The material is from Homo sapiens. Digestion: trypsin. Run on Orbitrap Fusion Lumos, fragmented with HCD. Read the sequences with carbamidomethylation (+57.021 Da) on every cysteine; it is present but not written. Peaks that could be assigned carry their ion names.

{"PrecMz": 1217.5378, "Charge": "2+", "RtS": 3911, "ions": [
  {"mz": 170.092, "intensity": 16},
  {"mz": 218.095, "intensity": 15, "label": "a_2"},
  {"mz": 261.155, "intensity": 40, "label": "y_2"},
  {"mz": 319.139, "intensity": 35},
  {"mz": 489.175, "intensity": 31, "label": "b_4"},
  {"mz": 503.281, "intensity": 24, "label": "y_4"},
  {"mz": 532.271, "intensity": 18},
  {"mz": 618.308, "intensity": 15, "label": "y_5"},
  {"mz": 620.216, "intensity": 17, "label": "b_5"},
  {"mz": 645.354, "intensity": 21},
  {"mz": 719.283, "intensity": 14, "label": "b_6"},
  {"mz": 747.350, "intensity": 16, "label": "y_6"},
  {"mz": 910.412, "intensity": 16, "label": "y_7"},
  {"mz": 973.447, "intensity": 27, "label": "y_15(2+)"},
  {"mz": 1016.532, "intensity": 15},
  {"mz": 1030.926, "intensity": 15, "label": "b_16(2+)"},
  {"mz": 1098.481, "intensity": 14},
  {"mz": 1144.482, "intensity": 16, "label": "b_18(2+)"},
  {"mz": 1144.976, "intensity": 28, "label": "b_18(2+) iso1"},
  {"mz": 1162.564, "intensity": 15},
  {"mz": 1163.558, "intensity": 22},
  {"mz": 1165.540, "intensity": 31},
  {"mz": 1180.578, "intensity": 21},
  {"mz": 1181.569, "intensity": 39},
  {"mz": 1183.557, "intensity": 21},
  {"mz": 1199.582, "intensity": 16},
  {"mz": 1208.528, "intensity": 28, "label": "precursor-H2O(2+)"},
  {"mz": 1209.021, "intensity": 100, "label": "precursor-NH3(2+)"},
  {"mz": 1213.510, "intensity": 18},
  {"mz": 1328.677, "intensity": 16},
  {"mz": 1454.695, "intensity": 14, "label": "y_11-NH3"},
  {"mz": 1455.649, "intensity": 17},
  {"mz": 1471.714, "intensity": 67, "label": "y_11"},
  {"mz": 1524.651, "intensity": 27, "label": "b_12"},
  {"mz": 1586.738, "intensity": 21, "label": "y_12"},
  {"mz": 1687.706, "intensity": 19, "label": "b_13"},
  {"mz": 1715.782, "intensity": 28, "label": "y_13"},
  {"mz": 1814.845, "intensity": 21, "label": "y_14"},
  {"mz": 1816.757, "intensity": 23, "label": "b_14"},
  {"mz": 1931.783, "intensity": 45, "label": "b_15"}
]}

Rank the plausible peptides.
NMQDMVEDYRNKYEDEINK - confident